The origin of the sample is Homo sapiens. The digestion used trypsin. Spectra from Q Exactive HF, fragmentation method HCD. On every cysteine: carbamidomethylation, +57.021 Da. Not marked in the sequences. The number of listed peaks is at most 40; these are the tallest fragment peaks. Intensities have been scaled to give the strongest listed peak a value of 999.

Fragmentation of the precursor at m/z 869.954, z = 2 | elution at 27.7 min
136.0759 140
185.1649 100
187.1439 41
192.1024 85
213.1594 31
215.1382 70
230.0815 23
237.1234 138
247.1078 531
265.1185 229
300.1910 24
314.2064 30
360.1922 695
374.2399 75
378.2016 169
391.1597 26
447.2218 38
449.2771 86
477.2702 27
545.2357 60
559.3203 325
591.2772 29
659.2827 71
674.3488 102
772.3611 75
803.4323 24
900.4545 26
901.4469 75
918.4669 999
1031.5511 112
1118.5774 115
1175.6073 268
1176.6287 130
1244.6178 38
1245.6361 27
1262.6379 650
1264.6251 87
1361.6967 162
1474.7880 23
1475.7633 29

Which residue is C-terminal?
Lysine, symbol K.

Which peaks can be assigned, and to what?
918.47 (y8) | 360.19 (b3-H2O) | 1262.64 (y12) | 247.11 (b2-H2O) | 559.32 (y5) | 1175.61 (y11) | 265.12 (b2) | 378.20 (b3) | 1361.70 (y13) | 136.08 (immonium Y) | 237.12 (a2) | 1118.58 (y10) | 1031.55 (y9) | 674.35 (y6) | 185.16 (int. LV-CO) | 449.28 (a4) | 374.24 (y3) | 901.45 (y8-NH3) | 659.28 (int. PFDGQN) | 215.14 (int. TL) | 545.24 (int. PFDGQ) | 187.14 (int. TL-CO) | 1244.62 (y12-H2O) | 213.16 (int. LV) | 314.21 (int. TLV) | 477.27 (b4) | 900.45 (y8-H2O) | 300.19 (int. LVS) | 803.43 (b8-H2O) | 1474.79 (y14)

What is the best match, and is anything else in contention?
YTLVSGSLPFDGQNLK
Match confidence: firm

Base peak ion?
m/z 918.4669 represents y8, namely the last 8 residues (PFDGQNLK), charge 1+.

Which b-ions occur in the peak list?
b2, b3 and b4.

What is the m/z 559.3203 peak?
The m/z 559.3203 peak is y5, meaning the last 5 residues (GQNLK), charge 1+.

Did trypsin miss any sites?
No site was missed.